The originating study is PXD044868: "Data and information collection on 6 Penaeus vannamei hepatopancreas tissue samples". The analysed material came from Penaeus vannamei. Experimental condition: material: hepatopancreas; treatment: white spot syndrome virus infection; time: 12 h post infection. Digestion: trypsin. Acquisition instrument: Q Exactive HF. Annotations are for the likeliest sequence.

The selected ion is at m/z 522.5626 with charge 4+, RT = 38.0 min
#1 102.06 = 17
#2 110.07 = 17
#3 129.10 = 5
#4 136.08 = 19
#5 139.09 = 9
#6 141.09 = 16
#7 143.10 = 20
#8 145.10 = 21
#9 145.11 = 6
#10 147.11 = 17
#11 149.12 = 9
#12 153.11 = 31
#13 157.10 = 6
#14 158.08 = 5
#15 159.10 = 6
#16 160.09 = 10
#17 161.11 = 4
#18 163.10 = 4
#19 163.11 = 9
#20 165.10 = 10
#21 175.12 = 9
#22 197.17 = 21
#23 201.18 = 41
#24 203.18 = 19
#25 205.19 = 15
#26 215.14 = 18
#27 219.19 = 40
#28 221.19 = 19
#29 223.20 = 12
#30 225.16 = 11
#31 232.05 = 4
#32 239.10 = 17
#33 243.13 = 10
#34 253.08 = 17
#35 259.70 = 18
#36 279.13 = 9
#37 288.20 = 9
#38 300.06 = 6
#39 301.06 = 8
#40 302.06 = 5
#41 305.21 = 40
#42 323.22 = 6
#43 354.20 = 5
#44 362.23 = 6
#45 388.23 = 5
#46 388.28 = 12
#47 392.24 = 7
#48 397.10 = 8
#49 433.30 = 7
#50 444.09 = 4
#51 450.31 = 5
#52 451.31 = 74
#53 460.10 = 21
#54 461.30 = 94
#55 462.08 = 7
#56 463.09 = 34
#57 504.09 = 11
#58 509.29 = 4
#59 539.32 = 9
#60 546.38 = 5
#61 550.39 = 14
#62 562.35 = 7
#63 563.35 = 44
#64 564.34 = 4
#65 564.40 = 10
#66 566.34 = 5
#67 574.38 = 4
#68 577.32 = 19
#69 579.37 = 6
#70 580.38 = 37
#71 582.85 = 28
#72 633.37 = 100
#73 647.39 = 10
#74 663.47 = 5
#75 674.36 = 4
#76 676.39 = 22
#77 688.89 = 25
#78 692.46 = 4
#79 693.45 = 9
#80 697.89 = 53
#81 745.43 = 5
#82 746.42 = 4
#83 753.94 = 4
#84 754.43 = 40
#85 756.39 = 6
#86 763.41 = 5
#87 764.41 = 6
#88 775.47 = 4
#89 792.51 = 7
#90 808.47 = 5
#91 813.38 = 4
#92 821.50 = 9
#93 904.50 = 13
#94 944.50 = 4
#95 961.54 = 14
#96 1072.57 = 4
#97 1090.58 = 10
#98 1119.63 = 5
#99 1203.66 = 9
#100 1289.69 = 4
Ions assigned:
mz,ion
633.37,y8++
451.31,y1
697.89,b9++
563.35,b2-NH3
754.43,y10++
580.38,b2
582.85,y7++
688.89,b9-H2O++
102.06,imm(E)
647.39,y11+++
564.40,y2
693.45,b3
808.47,y4
745.43,y10-H2O++
ID: FK(itraq8)LETSIRDELK(itraq8) (almost certain)
Mods: an iTRAQ 8-plex tag on K2 and an iTRAQ 8-plex tag on K12; Monoisotopic mass: 2086.2248 Da; Mass error: -1.7 ppm; From protein: Putative serine proteinase inhibitor (C7M84_022165, A0A3R7QNE7); Protein positions: 265-276; Species: Penaeus vannamei